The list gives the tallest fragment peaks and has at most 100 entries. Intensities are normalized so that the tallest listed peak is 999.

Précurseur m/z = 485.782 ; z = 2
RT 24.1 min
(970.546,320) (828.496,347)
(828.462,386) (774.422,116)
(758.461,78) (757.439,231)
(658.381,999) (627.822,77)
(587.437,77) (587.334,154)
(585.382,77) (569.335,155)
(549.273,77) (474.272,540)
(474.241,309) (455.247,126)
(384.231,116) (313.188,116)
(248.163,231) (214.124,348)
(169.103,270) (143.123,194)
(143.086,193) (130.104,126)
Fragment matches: 248.163 = y2 +TK, 474.241 = y4 +PE, 587.334 = y5 +L, 658.381 = y6 +A, 757.439 = y7 +V, 828.496 = y8 +A, 143.086 = b2 +AA, 214.124 = b3 +A, 313.188 = b4 +V, 384.231 = b5 +A, 569.335 = y5-18
Candidate sequences:
1. AAAVALPETK	very high, 99%
PTMs: none; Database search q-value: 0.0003; Precursor neutral mass: 969.549 Da; Order taken from the database: P7-E8, T9-K10

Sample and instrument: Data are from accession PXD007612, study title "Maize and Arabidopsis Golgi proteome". Species listed for the study: Arabidopsis thaliana and Zea mays. The peptides come from proteins digested with trypsin. MS used: TripleTOF 5600.